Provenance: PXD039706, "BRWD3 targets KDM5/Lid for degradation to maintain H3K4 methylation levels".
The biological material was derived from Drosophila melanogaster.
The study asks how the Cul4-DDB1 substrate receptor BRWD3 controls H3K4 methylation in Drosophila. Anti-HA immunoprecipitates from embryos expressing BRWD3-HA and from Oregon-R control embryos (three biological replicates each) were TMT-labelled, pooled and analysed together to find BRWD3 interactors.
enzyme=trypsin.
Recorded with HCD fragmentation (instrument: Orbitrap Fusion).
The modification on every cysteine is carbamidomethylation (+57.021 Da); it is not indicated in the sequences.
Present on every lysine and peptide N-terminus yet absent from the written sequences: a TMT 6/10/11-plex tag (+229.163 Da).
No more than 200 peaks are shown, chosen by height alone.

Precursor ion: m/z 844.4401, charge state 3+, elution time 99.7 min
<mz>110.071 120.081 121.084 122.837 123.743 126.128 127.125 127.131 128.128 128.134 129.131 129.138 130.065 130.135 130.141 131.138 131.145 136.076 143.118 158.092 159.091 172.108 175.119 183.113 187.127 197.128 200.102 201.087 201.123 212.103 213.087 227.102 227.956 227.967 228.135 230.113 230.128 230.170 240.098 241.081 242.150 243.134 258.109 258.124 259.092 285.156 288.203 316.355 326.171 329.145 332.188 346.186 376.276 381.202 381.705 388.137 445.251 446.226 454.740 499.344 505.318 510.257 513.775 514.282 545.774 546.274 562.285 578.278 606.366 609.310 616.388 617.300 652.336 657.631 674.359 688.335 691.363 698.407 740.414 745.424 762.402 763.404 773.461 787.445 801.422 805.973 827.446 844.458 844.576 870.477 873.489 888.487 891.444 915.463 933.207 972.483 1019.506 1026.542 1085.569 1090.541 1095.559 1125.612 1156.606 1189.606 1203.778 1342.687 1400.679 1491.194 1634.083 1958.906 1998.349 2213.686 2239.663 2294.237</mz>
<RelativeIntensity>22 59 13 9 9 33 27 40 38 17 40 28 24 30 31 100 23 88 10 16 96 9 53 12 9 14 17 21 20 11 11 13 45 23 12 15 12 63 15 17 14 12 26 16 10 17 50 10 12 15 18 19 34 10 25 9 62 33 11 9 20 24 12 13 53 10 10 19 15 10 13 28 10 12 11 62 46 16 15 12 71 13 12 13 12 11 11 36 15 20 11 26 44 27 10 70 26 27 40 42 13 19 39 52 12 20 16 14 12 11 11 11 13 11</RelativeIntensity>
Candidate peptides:
1) SM[+15.9949]NLAEQAVWALGNIAGDGAAAR (good, 90%)
PTMs: oxidation on M2; Calculated mass: 2530.2801 Da; Precursor mass error: +7.2 ppm; Backbone bonds with an ion: 16 of 22; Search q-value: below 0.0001; Protein: Importin subunit alpha (Pen, P52295); Measured neutral mass: 2530.298 Da
Fragment assignments: {"175.119": "y1", "445.251": "y5", "617.300": "y7", "688.335": "y8", "801.422": "y9", "915.463": "y10", "972.483": "y11", "1085.569": "y12", "1156.606": "y13", "1342.687": "y14", "578.278": "b3", "691.363": "b4", "762.402": "b5", "891.444": "b6", "1019.506": "b7", "1090.541": "b8", "1189.606": "b9", "158.092": "y1-NH3", "446.226": "b2-H2O", "514.282": "b3-CH4SO", "698.407": "b5-CH4SO", "827.446": "b6-CH4SO", "1026.542": "b8-CH4SO", "1125.612": "b9-CH4SO", "200.102": "int. GAA", "242.150": "int. ALG", "285.156": "int. LGN", "329.145": "int. AEQ", "159.091": "immonium W", "230.170": "tag ion", "126.128": "reporter", "127.125": "reporter", "127.131": "reporter", "128.128": "reporter", "128.134": "reporter", "129.131": "reporter", "129.138": "reporter", "130.135": "reporter", "130.141": "reporter", "131.138": "reporter", "131.145": "reporter", "763.404": "b5 isotope"}